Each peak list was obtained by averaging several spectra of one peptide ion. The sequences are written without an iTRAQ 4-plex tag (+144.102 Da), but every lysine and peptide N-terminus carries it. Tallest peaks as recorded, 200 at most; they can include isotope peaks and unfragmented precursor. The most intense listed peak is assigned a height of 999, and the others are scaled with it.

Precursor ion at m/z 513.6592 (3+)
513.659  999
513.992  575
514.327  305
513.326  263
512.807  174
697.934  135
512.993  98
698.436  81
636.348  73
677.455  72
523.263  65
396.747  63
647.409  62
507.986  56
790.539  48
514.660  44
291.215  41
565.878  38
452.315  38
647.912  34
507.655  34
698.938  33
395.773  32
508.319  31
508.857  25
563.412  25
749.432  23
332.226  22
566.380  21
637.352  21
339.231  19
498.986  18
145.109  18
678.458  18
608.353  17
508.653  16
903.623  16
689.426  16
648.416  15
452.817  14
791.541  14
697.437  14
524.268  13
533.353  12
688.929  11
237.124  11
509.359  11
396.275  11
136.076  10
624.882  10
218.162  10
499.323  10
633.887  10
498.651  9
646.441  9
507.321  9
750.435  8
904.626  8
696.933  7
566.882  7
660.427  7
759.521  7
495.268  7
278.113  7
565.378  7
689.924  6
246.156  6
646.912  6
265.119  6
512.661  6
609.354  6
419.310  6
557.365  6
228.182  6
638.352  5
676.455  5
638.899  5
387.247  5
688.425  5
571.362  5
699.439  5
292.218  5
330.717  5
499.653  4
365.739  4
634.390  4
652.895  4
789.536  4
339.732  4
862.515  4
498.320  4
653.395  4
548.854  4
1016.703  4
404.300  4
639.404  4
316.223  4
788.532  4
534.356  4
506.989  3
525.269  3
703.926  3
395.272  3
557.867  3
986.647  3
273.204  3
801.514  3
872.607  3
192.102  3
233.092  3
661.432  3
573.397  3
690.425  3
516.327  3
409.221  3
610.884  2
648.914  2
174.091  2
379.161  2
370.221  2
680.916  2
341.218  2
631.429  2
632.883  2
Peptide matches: {"TYNLLINKK": "99%"}
Chemical formula: C63[13C]9H123N16[15N]3O17; Monoisotopic mass: 1537.9557 Da; Matched intensity: 72%; Backbone bonds with an ion: 8 of 8
Fragment assignments: 513.659 -> precursor+++, 513.992 -> precursor+++ isotope, 514.327 -> precursor+++ 2nd isotope, 636.348 -> b4, 677.455 -> y3, 523.263 -> b3, 647.409 -> y8++, 507.986 -> precursor-NH3+++, 790.539 -> y4, 514.660 -> precursor+++ 3rd isotope, 291.215 -> y1, 565.878 -> y7++, 452.315 -> y5++, 647.912 -> y8++ isotope, 507.655 -> precursor-H2O+++, 395.773 -> y4++, 508.319 -> precursor-NH3+++ isotope, 508.857 -> y6++, 563.412 -> y2, 749.432 -> b5, 566.380 -> y7++ isotope, 637.352 -> b4 isotope, 339.231 -> y3++, 145.109 -> cleaved tag, 678.458 -> y3 isotope, 608.353 -> a4, 508.653 -> precursor-NH3+++ 2nd isotope, 903.623 -> y5, 648.416 -> y8++ 2nd isotope, 452.817 -> y5++ isotope, 791.541 -> y4 isotope, 524.268 -> b3 isotope, 509.359 -> y6++ isotope, 396.275 -> y4++ isotope, 136.076 -> imm(Y), 624.882 -> b8++, 218.162 -> a1, 750.435 -> b5 isotope, 904.626 -> y5 isotope, 566.882 -> y7++ 2nd isotope, 660.427 -> y3-NH3, 495.268 -> a3, 278.113 -> internal YN, 246.156 -> b1, 609.354 -> a4 isotope, 557.365 -> y7-NH3++, 638.352 -> b4 2nd isotope, 638.899 -> y8-NH3++, 387.247 -> internal NK, 292.218 -> y1 isotope, 330.717 -> y3-NH3++, 339.732 -> y3++ isotope, 862.515 -> b6, 1016.703 -> y6, 639.404 -> y8-NH3++ isotope, 525.269 -> b3 2nd isotope, 557.867 -> y7-NH3++ isotope, 273.204 -> y1-H2O, 661.432 -> y3-NH3 isotope, 409.221 -> b2, 648.914 -> y8++ 3rd isotope, 341.218 -> internal NLL

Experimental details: Source species: Plasmodium falciparum. Fragmentation technique: HCD.